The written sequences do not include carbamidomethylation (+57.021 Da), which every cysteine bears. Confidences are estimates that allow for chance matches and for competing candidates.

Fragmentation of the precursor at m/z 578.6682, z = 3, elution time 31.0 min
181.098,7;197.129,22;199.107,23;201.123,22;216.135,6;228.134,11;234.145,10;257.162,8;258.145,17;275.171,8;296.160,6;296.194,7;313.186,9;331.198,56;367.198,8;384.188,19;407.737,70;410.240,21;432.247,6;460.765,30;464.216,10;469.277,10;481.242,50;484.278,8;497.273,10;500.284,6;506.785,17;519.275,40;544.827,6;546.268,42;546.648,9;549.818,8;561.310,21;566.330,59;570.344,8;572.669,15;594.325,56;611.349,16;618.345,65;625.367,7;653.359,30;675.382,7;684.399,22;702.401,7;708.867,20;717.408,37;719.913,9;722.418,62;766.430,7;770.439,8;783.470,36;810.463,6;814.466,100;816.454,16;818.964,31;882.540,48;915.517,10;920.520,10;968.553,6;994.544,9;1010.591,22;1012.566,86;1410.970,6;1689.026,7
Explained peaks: 814.466 [y8]; 1012.566 [y10]; 407.737 [y8^2]; 618.345 [y6]; 722.418 [b7]; 566.330 [a6]; 331.198 [y3]; 594.325 [b6]; 481.242 [b5]; 519.275 [y5]; 717.408 [y7]; 818.964 [y16^2]; 460.765 [b9^2]; 199.107 [internal-PT]; 684.399 [y13^2]; 197.129 [internal-PV]; 410.240 [b8^2]; 384.188 [internal-PTAN]; 506.785 [y10^2]; 572.669 [precursor-18^3]; 228.134 [internal-NI]; 920.520 [b9]; 234.145 [y2]; 497.273 [internal-PTANI]; 915.517 [y9]; 464.216 [b5-17]; 719.913 [y14^2]; 313.186 [y3-18]; 549.818 [b11-18^2]; 367.198 [b4]; 770.439 [y15^2]; 484.278 [internal-PVVST]; 181.098 [internal-PT-18]; 625.367 [internal-PTANIK]; 702.401 [b14^2]; 810.463 [y16-17^2]; 432.247 [y4]; 216.135 [y2-18]; 296.160 [b3]; 500.284 [b10-18^2]
Candidates, best first: {"PPTANIKPTPVVSTPSK": "near certain"}
Mods: none; Molecular formula: C78H132N20O24; Source protein: Nucleoprotein TPR (TPR, P12270); Taxon: Homo sapiens; Residues whose order the peaks leave open: S16-K17

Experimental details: The biological material was derived from Homo sapiens. Recorded for this sample: run type: fraction series; material: cell lysate tryptic digest; method: 2D SCX-RP UHPLC-MS/MS, short gradients; fraction: SCX 100 mM salt step. Fragmentation mode: HCD.